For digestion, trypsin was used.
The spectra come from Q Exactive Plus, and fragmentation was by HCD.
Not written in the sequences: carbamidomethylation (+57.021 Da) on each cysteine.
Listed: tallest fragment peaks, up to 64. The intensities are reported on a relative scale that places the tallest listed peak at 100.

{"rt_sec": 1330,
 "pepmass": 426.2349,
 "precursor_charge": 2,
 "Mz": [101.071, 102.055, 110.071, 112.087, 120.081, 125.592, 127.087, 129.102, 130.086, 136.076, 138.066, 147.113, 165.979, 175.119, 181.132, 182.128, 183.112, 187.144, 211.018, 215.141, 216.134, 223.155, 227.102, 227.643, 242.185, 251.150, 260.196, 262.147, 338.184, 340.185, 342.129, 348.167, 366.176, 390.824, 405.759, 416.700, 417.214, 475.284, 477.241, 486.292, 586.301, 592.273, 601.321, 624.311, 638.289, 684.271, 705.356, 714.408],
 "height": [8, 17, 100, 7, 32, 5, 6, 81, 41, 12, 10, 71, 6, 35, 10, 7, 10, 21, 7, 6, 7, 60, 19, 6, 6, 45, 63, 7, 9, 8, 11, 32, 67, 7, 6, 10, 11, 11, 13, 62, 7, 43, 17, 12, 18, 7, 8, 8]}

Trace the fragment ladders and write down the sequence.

With a charge of 2+, the precursor at m/z 426.2349 amounts to 850.455 Da as a neutral molecule.

Start at 19.018 (water plus a proton) and follow the y series from the C-terminus:
y1 147.113: +128.095 = K
y2 260.196: +113.083 = L/I
y4 486.292: +226.096 = a gap (could be E + P, in either order)
y5 601.321: +115.029 = D
y6 714.408: +113.087 = L/I
Beyond the last y ion, up to the whole peptide (MH+): 137.05 = H

b series from the N-terminal end, starting value H+ (1.007):
b2 251.150: +250.143 = a gap (could be H + L/I, in either order)
b3 366.176: +115.026 = D
b5 592.273: +226.097 = a gap (could be E + P, in either order)
b6 705.356: +113.083 = L/I
From the end of the b ladder to the whole peptide (MH+, less water): 128.10 = K

Partial sequence: HLD(226.097 Da)LK. L stands for leucine or isoleucine, which have the same mass.

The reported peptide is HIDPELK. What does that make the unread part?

PE weighs 226.095, for the gap of 226.097.
The peptide's calculated mass is 850.455 Da.

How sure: firm, 99%
Fragment ions: 102.06 is E immonium | 110.07 is H immonium | 129.10 is y1-18 | 130.09 is y1-17 | 147.11 is y1 | 223.16 is a2 | 227.10 is int. PE | 242.19 is y2-18 | 251.15 is b2 | 260.20 is y2 | 338.18 is a3 | 340.19 is int. PEL | 342.13 is int. DPE | 348.17 is b3-18 | 366.18 is b3 | 486.29 is y4 | 592.27 is b5 | 601.32 is y5 | 705.36 is b6 | 714.41 is y6